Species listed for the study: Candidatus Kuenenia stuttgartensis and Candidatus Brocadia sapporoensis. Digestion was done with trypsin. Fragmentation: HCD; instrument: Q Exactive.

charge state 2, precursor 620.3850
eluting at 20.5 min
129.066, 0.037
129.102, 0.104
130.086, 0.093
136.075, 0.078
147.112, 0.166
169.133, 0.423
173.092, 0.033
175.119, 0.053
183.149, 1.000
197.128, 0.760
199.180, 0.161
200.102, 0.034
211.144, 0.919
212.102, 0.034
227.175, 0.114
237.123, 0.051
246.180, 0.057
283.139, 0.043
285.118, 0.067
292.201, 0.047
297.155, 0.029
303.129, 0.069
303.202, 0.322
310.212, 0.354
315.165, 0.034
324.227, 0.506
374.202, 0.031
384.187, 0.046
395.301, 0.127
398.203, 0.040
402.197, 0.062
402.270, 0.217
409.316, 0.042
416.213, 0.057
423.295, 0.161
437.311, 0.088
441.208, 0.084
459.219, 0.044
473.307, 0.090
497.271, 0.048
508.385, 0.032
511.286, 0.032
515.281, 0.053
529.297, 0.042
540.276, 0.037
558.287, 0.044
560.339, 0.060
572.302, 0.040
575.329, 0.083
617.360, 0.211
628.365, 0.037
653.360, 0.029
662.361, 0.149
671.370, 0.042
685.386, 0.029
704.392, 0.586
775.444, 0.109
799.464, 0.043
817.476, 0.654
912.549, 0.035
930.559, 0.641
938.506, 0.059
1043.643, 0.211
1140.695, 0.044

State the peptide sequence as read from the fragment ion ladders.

Precursor m/z 620.3850, charge 2+, neutral mass 1238.755 Da.

Reading the y ions from the C-terminus, with water plus a proton (19.018) as the start:
y1 147.112: +128.094 = K
y2 246.180: +99.068 = V
y3 303.202: +57.022 = G
y4 402.270: +99.068 = V
y5 473.307: +71.037 = A
y6 560.339: +87.032 = S
y7 617.360: +57.021 = G
y8 704.392: +87.032 = S
y9 817.476: +113.084 = L/I
y10 930.559: +113.083 = L/I
y11 1043.643: +113.084 = L/I
y12 1140.695: +97.052 = P
Between the last y ion and the whole peptide (MH+): 99.07 = V

b series, N-terminal end first, starting from the mass of a proton (1.007):
b2 197.128: +196.121 = a gap (could be P + V, in either order)
b3 310.212: +113.084 = L/I
b4 423.295: +113.083 = L/I

VPIILSGSAVGVK matches; calculated mass 1238.760 Da. The ladders do not distinguish L from I.

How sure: confident
Peak labels: 129.10 is y1-H2O, 130.09 is y1-NH3, 147.11 is y1, 169.13 is a2, 183.15 is internal PI-CO, 197.13 is b2, 199.18 is internal II-CO, 211.14 is internal PI, 227.18 is internal II, 246.18 is y2, 292.20 is b3-H2O, 303.13 is internal SGSA, 303.20 is y3, 310.21 is b3, 315.17 is internal GSAV, 324.23 is internal PII, 395.30 is a4, 402.27 is y4, 423.30 is b4, 437.31 is internal PIIL, 473.31 is y5, 560.34 is y6, 617.36 is y7, 704.39 is y8, 799.46 is y9-H2O, 817.48 is y9, 912.55 is y10-H2O, 930.56 is y10, 1043.64 is y11, 1140.70 is y12
Likely also present: AGATYISPFVGR (2+, m/z 619.83): 129.07 is b2, 175.12 is y1, 200.10 is b3, 575.33 is y5, 662.36 is y6, 775.44 is y7, 938.51 is y8